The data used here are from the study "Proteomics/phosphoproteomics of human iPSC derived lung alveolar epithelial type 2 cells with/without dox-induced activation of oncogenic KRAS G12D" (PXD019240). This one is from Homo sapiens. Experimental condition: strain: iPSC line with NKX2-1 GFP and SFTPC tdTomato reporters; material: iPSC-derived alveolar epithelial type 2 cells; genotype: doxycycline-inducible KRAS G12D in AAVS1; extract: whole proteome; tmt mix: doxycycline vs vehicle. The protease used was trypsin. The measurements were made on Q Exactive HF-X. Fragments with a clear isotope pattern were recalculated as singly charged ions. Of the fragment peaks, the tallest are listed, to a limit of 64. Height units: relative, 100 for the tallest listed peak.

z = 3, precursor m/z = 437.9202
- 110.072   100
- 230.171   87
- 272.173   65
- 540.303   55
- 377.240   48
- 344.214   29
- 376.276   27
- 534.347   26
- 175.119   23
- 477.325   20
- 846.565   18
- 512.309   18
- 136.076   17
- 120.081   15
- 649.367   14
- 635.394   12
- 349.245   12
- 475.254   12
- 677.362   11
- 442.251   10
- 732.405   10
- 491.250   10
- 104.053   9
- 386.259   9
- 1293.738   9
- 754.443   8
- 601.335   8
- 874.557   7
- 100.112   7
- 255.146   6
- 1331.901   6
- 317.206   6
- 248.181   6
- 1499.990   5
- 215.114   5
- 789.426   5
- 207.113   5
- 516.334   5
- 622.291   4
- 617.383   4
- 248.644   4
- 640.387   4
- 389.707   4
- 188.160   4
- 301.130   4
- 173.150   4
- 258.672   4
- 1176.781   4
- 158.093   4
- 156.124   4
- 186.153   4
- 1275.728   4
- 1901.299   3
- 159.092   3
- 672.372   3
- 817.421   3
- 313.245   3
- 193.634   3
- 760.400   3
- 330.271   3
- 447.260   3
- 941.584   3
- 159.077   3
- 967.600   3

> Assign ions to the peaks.
376.276 is y1 | 477.325 is y2 | 534.347 is y3 | 635.394 is y4 | 377.240 is b1 | 540.303 is b2 | 677.362 is b3 | 389.707 is b4^2 | 516.334 is y3-18 | 258.672 is y3-18^2 | 617.383 is y4-18 | 754.443 is y5-18 | 760.400 is b4-18 | 817.421 is b5-18 | 349.245 is a1 | 512.309 is a2 | 649.367 is a3 | 159.077 is TG internal | 301.130 is YH internal | 110.072 is H immonium | 120.081 is F immonium | 136.076 is Y immonium | 230.171 is cleaved tag

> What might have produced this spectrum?
(tmt)-FYHTGTK(tmt) (confidence 0.99)